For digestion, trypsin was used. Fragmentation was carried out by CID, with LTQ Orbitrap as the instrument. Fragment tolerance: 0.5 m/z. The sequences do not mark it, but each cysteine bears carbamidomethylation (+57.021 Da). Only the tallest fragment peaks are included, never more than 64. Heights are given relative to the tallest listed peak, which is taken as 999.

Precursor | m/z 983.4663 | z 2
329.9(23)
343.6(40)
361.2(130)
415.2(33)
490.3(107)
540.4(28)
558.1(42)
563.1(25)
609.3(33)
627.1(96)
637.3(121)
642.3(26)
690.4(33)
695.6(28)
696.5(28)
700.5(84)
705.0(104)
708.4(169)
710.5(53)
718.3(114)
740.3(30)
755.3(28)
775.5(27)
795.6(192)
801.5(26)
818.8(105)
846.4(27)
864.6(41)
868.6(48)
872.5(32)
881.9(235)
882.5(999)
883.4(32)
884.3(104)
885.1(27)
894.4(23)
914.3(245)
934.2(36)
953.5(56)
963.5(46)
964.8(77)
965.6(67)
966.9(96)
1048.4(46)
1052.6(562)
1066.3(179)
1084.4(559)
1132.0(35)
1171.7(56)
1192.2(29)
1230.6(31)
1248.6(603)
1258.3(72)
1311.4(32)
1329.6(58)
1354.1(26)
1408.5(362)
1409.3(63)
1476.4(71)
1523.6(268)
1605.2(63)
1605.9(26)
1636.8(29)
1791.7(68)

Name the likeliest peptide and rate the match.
{"VTEIDCPVAVSSAFEGER": 0.99}

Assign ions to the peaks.
y8+ (882.5); y12+ (1248.6); y10+ (1052.6); b10+ (1084.4); y13+ (1408.5); y14+ (1523.6); b8+ (914.3); y7+ (795.6); b10-H2O+ (1066.3); y6+ (708.4); y3+ (361.2); y5+ (637.3); b6+ (718.3); y4+ (490.3); y15++ (818.8); y13++ (705.0); b6-H2O+ (700.5); b17+ (1791.7); b13+ (1329.6); b11+ (1171.7); y9-H2O+ (963.5); b5+ (558.1); a4+ (415.2); b13-H2O+ (1311.4); y15+ (1636.8); b5-H2O+ (540.4); b15+ (1605.9)